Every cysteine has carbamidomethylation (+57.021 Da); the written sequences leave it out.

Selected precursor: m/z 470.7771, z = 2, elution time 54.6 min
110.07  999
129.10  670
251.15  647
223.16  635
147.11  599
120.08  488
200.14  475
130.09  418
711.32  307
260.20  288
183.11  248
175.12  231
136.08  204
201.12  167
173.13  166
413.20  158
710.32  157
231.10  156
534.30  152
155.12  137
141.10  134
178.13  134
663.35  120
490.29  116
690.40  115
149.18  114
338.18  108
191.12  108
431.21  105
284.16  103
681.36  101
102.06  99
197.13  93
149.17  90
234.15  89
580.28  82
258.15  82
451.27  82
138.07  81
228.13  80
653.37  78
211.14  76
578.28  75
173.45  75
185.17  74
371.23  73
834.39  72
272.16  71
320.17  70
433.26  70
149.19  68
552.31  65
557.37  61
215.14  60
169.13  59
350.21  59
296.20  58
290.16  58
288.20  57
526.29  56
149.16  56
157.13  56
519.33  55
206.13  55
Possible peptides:
#1 HLSITEIK, probability 0.99
Modified residues: none
Formula: C42H73N11O13
Mass error: +0.8 ppm
Cleavages seen: 6 of 7
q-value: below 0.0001
From protein: Uncharacterized protein (HMPREF0397_1222, D5RDD7)
Residues: 224-231
Species: Fusobacterium nucleatum
Observed mass: 939.540 Da
Residues whose order the peaks leave open: H1-L2
Ion assignments: imm. E (102.06), imm. H (110.07), y1-H2O (129.10), y1-NH3 (130.09), y1 (147.11), int. LS-CO (173.13), int. LS-H2O (183.11), int. IT-H2O (197.13), int. LS (201.12), int. IT (215.14), a2 (223.16), int. TE (231.10), b2 (251.15), y2 (260.20), b3-H2O (320.17), b3 (338.18), y3-H2O (371.23), int. SITE (431.21), b4-H2O (433.26), b4 (451.27), y4 (490.29), b5-H2O (534.30), b5 (552.31), b6-H2O (663.35), b6 (681.36), y6 (690.40)

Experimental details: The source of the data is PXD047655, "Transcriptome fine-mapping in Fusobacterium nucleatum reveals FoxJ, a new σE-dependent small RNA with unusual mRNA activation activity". Sample: Fusobacterium nucleatum subsp. nucleatum ATCC 23726. Sample details: strain: ATCC 23726; material: cells; genome: NZ_CP028109.1. Digestion of the proteins employed trypsin. MS/MS on Orbitrap Fusion, fragmentation by HCD.